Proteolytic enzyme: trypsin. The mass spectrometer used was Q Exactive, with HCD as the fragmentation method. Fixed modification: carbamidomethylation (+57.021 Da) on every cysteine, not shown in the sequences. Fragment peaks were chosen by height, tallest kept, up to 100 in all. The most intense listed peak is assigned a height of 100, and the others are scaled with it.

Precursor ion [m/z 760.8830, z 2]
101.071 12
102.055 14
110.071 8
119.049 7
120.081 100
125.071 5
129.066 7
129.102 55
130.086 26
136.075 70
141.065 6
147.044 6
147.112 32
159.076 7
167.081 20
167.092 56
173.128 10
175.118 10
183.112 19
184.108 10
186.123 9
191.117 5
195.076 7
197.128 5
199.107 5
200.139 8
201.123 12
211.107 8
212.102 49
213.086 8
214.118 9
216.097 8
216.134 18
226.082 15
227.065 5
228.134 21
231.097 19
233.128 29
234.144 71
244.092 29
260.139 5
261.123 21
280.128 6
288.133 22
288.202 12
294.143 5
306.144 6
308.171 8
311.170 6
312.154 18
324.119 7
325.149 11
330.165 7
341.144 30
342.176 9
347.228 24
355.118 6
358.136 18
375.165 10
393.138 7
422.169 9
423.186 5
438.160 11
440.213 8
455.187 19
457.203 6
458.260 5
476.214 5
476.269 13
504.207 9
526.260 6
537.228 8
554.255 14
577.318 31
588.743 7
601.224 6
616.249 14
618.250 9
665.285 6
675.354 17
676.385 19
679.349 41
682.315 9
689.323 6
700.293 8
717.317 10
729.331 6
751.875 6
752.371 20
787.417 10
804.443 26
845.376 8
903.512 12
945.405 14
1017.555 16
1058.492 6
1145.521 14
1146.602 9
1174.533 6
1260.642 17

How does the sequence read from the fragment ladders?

From precursor m/z 760.8830 and charge 2+, the neutral mass comes to 1519.751 Da.

y fragments, read from the C-terminus, starting with one water and one proton (19.018):
y1 147.112: +128.094 = K
y2 234.144: +87.032 = S
y3 347.228: +113.084 = L/I
y4 476.269: +129.041 = E
y5 577.318: +101.049 = T
y6 676.385: +99.067 = V
y7 804.443: +128.058 = Q
y8 903.512: +99.069 = V
y9 1017.555: +114.043 = N
y10 1146.602: +129.047 = E
y11 1260.642: +114.040 = N
MH+ - last y ion: 260.12 = possibly L/I + M(+15.99), or P + Y (order not shown)

Series: b; read from: N-terminus; start: a proton (1.007):
b2 261.123: +260.116 = possibly L/I + M(+15.99), or P + Y (order not shown)
b3 375.165: +114.042 = N
b4 504.207: +129.042 = E
b5 618.250: +114.043 = N
b6 717.317: +99.067 = V
b7 845.376: +128.059 = Q
b(n) 1174.533: +329.157 = an unassigned stretch
Remaining mass between the last b ion and MH+ - H2O: 328.22 = an unassigned stretch

Result: [260.116 Da]NENVQVTELSK, incomplete where a mass is shown. L stands for leucine or isoleucine, which have the same mass.

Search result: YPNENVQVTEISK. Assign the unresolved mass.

- YP: calculated 260.116, observed 260.116
The whole peptide comes to 1519.752 Da, against 1519.751 measured.

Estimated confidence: near certain
Peak labels: 101.071 immonium Q, 102.055 immonium E, 129.102 y1-H2O, 130.086 y1-NH3, 136.075 immonium Y, 147.112 y1, 216.134 y2-H2O, 233.128 a2, 234.144 y2, 261.123 b2, 312.154 VTE-H2O internal, 330.165 VTE internal, 341.144 PNE internal, 342.176 NVQ internal, 347.228 y3, 358.136 b3-NH3, 375.165 b3, 455.187 PNEN internal, 457.203 NENV internal, 458.260 y4-H2O, 476.214 a4, 476.269 y4, 504.207 b4, 554.255 PNENV internal, 577.318 y5, 601.224 b5-NH3, 618.250 b5, 676.385 y6, 679.349 y12++, 682.315 PNENVQ internal, 689.323 a6, 700.293 b6-NH3, 717.317 b6, 751.875 prec-H2O++, 752.371 prec-NH3++, 787.417 y7-NH3, 804.443 y7, 845.376 b7, 903.512 y8, 1017.555 y9, 1146.602 y10, 1174.533 b10, 1260.642 y11